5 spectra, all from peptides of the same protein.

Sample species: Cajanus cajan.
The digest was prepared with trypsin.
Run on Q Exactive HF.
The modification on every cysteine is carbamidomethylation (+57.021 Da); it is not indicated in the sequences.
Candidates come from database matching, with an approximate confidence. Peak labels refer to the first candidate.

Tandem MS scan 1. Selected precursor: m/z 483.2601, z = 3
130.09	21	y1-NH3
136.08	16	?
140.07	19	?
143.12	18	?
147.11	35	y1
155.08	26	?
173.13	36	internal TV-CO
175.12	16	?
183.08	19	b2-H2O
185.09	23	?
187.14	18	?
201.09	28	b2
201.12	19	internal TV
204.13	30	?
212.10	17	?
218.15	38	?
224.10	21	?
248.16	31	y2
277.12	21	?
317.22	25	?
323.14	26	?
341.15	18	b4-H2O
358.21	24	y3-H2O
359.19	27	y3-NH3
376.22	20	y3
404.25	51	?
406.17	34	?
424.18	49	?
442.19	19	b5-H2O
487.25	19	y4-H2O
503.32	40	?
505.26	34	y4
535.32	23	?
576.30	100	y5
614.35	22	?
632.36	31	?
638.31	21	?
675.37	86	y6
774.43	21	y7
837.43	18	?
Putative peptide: EAGTTITVVAEQTK, confident

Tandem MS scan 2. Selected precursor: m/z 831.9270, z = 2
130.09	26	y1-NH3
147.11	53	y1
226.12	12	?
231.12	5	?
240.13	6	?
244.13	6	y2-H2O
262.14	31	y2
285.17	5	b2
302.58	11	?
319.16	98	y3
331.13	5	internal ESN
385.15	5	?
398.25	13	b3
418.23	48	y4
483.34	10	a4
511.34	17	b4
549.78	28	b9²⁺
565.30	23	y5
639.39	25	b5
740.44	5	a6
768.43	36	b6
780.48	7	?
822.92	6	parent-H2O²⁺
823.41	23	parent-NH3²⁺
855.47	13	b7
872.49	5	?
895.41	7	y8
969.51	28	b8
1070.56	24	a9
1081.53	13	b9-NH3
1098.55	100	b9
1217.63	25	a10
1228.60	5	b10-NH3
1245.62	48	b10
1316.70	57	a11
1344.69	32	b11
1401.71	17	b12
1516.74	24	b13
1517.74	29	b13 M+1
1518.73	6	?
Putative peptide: RQLLQESNEFVGDK, confident

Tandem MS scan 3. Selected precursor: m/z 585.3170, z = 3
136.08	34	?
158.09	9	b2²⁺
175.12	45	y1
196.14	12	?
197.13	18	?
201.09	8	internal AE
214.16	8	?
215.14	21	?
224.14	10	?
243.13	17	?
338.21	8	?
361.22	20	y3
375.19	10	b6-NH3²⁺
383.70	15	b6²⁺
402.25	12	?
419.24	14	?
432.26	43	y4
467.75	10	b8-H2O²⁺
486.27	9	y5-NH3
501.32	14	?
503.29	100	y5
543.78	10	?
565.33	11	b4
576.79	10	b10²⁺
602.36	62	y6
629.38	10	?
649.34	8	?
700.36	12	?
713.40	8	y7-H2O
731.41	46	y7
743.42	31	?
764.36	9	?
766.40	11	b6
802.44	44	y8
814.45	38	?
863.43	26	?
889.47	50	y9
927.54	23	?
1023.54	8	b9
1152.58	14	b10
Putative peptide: KWIHSNVSAEVAASVR, confident

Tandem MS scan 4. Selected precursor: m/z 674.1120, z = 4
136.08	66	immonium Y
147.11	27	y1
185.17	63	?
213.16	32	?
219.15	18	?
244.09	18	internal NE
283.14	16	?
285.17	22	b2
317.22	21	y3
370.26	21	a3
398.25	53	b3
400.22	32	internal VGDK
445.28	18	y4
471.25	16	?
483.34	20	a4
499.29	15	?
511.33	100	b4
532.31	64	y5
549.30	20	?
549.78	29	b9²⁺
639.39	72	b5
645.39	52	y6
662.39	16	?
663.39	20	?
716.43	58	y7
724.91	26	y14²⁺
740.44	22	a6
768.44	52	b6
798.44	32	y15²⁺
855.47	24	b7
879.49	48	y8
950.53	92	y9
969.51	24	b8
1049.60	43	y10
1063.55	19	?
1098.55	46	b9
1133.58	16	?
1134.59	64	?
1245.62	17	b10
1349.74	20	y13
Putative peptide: RQLLQESNEFVGDKVAYALSQGLK, confident

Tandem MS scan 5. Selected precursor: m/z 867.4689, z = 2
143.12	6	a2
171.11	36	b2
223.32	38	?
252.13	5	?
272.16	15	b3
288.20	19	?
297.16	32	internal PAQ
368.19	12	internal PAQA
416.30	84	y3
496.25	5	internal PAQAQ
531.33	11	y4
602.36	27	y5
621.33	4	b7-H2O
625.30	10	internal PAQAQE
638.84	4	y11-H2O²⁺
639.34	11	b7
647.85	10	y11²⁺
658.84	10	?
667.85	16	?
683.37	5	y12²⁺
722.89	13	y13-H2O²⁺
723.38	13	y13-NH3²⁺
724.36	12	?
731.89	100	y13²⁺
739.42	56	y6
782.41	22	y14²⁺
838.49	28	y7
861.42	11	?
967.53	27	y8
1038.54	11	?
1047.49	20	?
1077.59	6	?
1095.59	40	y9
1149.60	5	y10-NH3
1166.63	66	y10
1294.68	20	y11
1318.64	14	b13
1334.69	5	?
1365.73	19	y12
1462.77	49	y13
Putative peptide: VATPAQAQEVHADLRK, confident

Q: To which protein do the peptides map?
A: Triosephosphate isomerase, cytosolic (KK1_013950, A0A151SUT3).

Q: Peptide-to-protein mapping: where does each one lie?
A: RQLLQESNEFVGDK (100-113), RQLLQESNEFVGDKVAYALSQGLK (100-123), EAGTTITVVAEQTK (136-149), VATPAQAQEVHADLRK (176-191), KWIHSNVSAEVAASVR (191-206).

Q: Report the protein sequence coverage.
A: Of 253 residues, they cover 69 (27%).